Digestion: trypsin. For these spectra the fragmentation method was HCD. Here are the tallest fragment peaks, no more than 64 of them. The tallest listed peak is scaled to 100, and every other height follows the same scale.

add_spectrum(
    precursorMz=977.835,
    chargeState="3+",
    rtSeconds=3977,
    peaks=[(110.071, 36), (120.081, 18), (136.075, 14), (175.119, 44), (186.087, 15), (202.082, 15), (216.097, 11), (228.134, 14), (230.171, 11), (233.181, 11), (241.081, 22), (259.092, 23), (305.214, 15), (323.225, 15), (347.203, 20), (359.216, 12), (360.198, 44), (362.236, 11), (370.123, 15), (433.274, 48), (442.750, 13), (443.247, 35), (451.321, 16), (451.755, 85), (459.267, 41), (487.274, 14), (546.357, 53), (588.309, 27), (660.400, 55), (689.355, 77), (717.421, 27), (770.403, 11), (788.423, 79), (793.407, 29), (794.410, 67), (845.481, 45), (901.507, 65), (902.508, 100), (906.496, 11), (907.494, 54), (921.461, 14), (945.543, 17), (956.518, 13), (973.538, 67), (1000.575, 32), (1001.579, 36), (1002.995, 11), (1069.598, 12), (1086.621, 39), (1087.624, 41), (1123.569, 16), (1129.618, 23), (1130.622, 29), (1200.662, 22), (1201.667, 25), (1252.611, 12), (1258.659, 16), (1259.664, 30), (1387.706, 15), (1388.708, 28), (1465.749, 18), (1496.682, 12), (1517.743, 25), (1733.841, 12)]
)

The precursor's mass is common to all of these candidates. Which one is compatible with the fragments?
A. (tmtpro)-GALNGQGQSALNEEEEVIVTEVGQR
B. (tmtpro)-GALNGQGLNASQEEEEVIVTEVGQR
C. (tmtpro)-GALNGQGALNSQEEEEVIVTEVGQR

Candidate C.

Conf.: 99%
Annotation: 175.119 (y1) | 186.087 (internal GQ) | 202.082 (internal NS) | 216.097 (internal SQ) | 228.134 (internal LN) | 241.081 (internal EE-H2O) | 259.092 (internal EE) | 305.214 (intact tag) | 360.198 (y3) | 362.236 (b1) | 433.274 (b2) | 442.750 (y8-NH3 2+) | 443.247 (internal IVTE) | 459.267 (y4) | 546.357 (b3) | 588.309 (y5) | 660.400 (b4) | 689.355 (y6) | 717.421 (b5) | 788.423 (y7) | 845.481 (b6) | 901.507 (y8) | 902.508 (b7) | 945.543 (a8) | 956.518 (b8-NH3) | 973.538 (b8) | 1000.575 (y9) | 1001.579 (y9 isotope) | 1069.598 (b9-NH3) | 1086.621 (b9) | 1087.624 (b9 isotope) | 1129.618 (y10) | 1130.622 (y10 isotope) | 1200.662 (b10) | 1201.667 (b10 isotope) | 1258.659 (y11) | 1387.706 (y12)